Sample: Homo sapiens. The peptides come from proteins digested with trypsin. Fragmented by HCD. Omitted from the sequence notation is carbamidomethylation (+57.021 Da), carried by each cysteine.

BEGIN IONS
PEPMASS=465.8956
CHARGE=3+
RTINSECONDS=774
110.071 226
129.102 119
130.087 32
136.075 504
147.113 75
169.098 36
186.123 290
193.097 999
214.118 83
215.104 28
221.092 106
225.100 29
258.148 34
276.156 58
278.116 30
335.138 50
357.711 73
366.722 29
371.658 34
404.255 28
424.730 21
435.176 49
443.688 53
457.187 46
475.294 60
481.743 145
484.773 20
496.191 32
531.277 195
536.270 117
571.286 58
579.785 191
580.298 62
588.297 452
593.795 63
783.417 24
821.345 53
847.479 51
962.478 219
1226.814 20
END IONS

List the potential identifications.
* GYNVN(deam)DEKAKEK (99%)

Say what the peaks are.
147.113: y1
276.156: y2
404.255: y3
475.294: y4
366.722: y6²⁺
962.478: y8
481.743: y8²⁺
531.277: y9²⁺
588.297: y10²⁺
221.092: b2
335.138: b3
129.102: y1-H2O
130.087: y1-NH3
258.148: y2-H2O
357.711: y6-H2O²⁺
579.785: y10-NH3²⁺
193.097: a2
186.123: int. NV-CO
214.118: int. NV
215.104: int. VN(deam)
278.116: int. YN
136.075: immonium Y

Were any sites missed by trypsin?
2: after K8 and K10.

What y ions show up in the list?
y1, y2, y3, y4, y6, y8, y9 and y10.

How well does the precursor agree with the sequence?
Error -2.0 ppm vs. calculated m/z 465.8965.

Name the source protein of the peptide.
Brain acid soluble protein 1 (BASP1, P80723), residues 11 to 22.